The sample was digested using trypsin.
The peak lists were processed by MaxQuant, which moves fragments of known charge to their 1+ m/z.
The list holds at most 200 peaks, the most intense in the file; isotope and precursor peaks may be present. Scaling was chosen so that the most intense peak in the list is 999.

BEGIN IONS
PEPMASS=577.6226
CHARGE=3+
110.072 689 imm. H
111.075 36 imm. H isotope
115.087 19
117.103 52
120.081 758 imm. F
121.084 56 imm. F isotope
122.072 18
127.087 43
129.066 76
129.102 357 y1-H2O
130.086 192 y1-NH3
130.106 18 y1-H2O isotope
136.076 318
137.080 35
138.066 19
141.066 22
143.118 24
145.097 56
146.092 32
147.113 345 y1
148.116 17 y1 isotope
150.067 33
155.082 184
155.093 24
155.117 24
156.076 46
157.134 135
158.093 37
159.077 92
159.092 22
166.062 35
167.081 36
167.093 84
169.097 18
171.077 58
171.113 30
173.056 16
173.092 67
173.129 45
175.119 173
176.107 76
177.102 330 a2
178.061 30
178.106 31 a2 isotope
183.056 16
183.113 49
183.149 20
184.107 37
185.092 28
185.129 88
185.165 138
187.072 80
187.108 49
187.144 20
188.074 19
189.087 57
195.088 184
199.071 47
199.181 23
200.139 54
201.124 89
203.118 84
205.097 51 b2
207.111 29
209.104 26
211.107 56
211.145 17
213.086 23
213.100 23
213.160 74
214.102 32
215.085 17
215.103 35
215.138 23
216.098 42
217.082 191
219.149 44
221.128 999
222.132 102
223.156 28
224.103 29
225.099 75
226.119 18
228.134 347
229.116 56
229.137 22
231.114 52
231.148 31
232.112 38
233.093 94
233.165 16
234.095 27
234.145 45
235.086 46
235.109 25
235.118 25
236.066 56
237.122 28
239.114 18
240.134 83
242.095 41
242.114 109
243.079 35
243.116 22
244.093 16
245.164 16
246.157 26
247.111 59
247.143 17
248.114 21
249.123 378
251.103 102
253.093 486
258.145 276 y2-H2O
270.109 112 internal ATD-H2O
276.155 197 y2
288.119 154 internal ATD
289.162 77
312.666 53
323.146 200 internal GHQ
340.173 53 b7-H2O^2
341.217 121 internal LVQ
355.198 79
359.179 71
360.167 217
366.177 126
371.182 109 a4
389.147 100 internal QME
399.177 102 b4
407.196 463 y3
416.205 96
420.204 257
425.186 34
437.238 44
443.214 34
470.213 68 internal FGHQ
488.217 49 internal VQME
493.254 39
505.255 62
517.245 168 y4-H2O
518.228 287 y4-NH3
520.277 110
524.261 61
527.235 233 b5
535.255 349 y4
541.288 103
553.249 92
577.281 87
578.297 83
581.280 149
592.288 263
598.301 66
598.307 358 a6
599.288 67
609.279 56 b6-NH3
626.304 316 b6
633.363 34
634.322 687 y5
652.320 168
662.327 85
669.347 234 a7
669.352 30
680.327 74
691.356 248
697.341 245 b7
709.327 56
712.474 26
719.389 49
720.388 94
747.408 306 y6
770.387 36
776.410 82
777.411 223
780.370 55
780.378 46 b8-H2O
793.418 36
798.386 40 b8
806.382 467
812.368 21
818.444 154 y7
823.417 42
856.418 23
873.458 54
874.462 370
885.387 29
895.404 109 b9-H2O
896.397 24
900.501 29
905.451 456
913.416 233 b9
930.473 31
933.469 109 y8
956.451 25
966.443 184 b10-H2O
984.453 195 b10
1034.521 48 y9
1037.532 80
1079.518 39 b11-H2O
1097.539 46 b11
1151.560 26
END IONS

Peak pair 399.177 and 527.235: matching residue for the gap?
The separation is 128.058, consistent with glutamine (Q) at residue mass 128.059.

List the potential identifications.
GFGHQVATDALVQMEK
Confidence: almost certain

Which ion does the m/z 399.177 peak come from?
m/z: 399.177 | Ion: b4 | Description: the first 4 residues (GFGH), charge 1+